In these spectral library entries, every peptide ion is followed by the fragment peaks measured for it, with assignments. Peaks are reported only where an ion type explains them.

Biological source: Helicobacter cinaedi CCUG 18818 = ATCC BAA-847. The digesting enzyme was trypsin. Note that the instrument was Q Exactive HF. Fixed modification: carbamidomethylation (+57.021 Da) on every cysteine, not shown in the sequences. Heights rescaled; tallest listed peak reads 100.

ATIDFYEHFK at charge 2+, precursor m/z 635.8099
[
• 110.072 : 47.29 immonium H
• 120.081 : 42.94 immonium F
• 129.102 : 67.82 y1-H2O
• 130.086 : 33.41 y1-NH3
• 136.076 : 39.41 immonium Y
• 145.097 : 40.88 a2
• 147.113 : 44.86 y1
• 173.092 : 39.31 b2
• 187.144 : 46.33 int. TI-CO
• 201.123 : 16.41 int. ID-CO
• 215.139 : 14.20 int. TI
• 229.118 : 19.67 int. ID
• 267.110 : 14.62 int. EH
• 285.135 : 18.40 int. HF
• 294.181 : 27.35 y2
• 430.172 : 19.29 int. YEH
• 431.240 : 45.96 y3
• 560.285 : 19.93 y4
• 577.240 : 14.98 int. FYEH
• 723.345 : 41.36 y5
• 870.418 : 52.16 y6
• 985.443 : 100.00 y7
• 1098.526 : 21.83 y8
]
Estimated confidence: 99%